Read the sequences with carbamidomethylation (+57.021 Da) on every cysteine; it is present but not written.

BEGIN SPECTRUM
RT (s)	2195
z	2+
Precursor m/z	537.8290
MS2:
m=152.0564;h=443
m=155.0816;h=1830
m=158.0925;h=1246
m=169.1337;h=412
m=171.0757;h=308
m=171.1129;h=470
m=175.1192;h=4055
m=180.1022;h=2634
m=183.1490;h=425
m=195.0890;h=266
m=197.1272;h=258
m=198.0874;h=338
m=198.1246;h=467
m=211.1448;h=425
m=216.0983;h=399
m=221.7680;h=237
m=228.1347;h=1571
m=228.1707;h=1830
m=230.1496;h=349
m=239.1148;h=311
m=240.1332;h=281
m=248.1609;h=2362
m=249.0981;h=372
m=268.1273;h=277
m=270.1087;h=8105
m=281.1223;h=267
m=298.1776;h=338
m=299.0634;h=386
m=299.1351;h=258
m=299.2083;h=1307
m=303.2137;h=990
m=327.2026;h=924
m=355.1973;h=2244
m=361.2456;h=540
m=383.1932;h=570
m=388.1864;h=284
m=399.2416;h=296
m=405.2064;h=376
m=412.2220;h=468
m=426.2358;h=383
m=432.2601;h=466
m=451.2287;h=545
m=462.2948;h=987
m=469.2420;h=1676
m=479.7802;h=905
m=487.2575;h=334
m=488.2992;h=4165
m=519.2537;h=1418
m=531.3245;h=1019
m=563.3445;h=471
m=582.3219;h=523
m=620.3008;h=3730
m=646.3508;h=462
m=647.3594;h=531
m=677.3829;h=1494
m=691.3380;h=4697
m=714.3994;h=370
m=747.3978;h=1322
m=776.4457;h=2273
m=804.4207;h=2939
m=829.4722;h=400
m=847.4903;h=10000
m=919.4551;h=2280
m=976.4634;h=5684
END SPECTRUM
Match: VKAVNTTITK
Est. probability: 0.99
Mods: none
Chemical formula: C47H87N13O15
Monoisotopic mass: 1073.6445 Da
Intensity explained: 32%
Protein's organism: Ruegeria pomeroyi
Observed mass: 1073.643 Da
Order not shown by the fragments: T9-K10
Ions assigned:
  248.1609 y2
  361.2456 y3
  462.2948 y4
  563.3445 y5
  677.3829 y6
  776.4457 y7
  847.4903 y8
  488.2992 y9^2
  228.1707 b2
  299.2083 b3
  230.1496 y2-18
  829.4722 y8-18
  479.7802 y9-17^2
  211.1448 b2-17
  298.1776 b6-18^2

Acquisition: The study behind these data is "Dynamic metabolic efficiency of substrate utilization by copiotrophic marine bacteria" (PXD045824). Species in the dataset: Alteromonas macleodii and Ruegeria pomeroyi DSS-3. Conditions of this sample: strain: DSS-3; material: cells; medium: acetate. Protease used: trypsin. The measurements were made on Orbitrap Fusion.